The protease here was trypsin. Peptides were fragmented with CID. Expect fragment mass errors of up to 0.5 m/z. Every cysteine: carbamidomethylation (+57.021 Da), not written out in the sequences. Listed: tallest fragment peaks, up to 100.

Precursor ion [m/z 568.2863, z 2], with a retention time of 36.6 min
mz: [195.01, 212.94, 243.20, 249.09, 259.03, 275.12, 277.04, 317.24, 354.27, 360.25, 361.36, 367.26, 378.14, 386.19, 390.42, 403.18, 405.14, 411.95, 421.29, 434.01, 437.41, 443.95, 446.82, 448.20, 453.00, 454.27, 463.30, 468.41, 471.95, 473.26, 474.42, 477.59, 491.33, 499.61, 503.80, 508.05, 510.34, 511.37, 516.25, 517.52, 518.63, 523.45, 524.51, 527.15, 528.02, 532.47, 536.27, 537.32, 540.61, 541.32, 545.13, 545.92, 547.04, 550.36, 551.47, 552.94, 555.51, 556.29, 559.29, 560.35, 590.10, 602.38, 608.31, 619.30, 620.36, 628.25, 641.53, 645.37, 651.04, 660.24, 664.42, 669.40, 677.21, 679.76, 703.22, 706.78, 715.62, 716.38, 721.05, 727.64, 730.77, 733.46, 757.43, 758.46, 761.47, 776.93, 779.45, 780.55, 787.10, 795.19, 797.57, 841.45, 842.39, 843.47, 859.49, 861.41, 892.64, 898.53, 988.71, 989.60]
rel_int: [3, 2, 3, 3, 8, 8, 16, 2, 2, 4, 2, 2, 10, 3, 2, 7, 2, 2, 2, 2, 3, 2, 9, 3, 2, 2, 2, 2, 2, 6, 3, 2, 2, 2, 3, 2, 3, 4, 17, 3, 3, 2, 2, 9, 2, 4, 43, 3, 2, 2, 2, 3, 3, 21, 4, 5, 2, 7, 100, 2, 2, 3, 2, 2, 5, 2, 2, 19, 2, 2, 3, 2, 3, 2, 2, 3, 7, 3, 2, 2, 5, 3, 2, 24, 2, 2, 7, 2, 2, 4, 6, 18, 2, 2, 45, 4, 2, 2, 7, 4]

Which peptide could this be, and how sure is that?
- M(+15.99)ETLELQGAK [99%]

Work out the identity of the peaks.
y3 +GAK (275.12), y4 +Q (403.18), y5 +L (516.25), y6 +E (645.37), y7 +L (758.46), y8 +T (859.49), b2 +M(+15.99)E (277.04), b3 +T (378.14), b5 +LE (620.36), b6 +L (733.46), b7 +Q (861.41), y4-NH3 (386.19), y8-H2O (841.45), b2-H2O (259.03), b4-H2O (473.26), a2 (249.09), precursor-H2O^2 (559.29), y8-H2O 13C (842.39)

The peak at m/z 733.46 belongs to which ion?
It is b6 at m/z 733.46: the first 6 residues (METLEL), charge 1+.